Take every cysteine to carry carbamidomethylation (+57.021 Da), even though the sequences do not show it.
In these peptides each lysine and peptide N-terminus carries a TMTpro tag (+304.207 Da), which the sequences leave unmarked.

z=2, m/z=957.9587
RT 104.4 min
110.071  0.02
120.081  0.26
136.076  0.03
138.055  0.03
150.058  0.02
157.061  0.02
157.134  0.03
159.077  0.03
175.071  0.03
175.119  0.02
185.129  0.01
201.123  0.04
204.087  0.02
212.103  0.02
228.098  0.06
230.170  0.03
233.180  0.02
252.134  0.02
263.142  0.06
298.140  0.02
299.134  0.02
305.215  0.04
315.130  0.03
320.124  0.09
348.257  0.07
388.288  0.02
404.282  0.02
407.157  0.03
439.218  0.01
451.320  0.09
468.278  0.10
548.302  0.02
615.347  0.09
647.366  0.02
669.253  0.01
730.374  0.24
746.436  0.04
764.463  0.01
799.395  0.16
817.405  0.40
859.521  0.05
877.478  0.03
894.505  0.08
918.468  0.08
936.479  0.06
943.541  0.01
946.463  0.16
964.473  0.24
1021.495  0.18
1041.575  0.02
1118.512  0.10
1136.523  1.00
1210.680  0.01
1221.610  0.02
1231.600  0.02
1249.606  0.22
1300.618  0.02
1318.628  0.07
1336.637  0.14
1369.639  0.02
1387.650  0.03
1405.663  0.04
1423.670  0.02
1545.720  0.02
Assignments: 150.058 [y1], 263.142 [y2], 468.278 [b1], 615.347 [b2], 730.374 [b3], 817.405 [b4], 964.473 [b5], 1021.495 [b6], 1136.523 [b7], 1249.606 [b8], 1336.637 [b9], 1423.670 [b10], 799.395 [b4-H2O], 946.463 [b5-H2O], 1118.512 [b7-H2O], 1231.600 [b8-H2O], 1318.628 [b9-H2O], 1405.663 [b10-H2O], 936.479 [a5], 1221.610 [a8], 157.061 [int. SS-H2O], 157.134 [int. AI-CO], 159.077 [int. SA], 175.071 [int. SS], 185.129 [int. AI], 201.123 [int. LS], 320.124 [int. FGD], 407.157 [int. DSFG], 120.081 [immonium F], 136.076 [immonium Y], 305.215 [intact tag]
Top hit: YFDSFGDLSSASAIM
Confidence: very high, 99%
Formula: C80[13C]7H128N16[15N]2O28S
Calculated mass: 1913.9042 Da
Matched intensity: 80%
Cleavages seen: 12 of 14
Neutral mass: 1913.903 Da

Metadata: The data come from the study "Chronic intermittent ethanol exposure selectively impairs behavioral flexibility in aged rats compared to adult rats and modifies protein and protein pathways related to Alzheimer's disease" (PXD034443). Source species: Rattus norvegicus. Sample details: material: hippocampus; time: aged (70 weeks old at start); tmt mix: ethanol gavage and water gavage rats; fraction: 3. Protease: trypsin. Which instrument? Q Exactive HF.